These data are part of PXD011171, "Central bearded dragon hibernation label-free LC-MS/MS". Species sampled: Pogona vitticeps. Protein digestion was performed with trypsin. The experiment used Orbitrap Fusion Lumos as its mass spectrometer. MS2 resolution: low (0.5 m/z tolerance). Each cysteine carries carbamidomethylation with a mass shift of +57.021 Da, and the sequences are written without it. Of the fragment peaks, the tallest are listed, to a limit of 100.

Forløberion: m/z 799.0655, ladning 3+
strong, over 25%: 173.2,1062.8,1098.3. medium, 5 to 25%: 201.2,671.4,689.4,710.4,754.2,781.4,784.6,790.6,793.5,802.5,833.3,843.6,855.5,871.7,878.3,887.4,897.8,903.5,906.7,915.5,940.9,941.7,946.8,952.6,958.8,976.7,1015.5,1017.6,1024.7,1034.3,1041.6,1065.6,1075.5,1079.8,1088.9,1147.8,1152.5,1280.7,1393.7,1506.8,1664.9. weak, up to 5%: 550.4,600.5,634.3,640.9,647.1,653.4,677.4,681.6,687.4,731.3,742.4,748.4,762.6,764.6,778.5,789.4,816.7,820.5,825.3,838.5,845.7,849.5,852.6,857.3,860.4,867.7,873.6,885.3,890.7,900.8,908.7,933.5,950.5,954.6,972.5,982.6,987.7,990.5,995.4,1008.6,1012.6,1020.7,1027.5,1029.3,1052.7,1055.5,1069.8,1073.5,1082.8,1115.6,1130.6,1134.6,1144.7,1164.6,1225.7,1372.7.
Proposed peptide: TVAGDASESALLKSIELCCGSVK, very strong, 99%
Error: -1.0 ppm
Share of listed intensity explained: 49%
Cleavages seen: 15 of 22
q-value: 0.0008
Taxon: Pogona vitticeps
Order not fixed by the main ion series: A6-S7, S9-A10, E16-L17, C19-K23
Fragment ions:
y5	550.4
y6	710.4
y8	952.6
y9	1065.6
y10	1152.5
y11	1280.7
y11^2	640.9
y12	1393.7
y13	1506.8
y15	1664.9
y15^2	833.3
y16^2	897.8
y18^2	976.7
y19^2	1034.3
y20^2	1062.8
y21^2	1098.3
y22^2	1147.8
b2	201.2
b8	731.3
b12	1115.6
b17^2	843.6
y10-H2O	1134.6
b13-H2O	1225.7
a2	173.2
precursor-H2O^3	793.5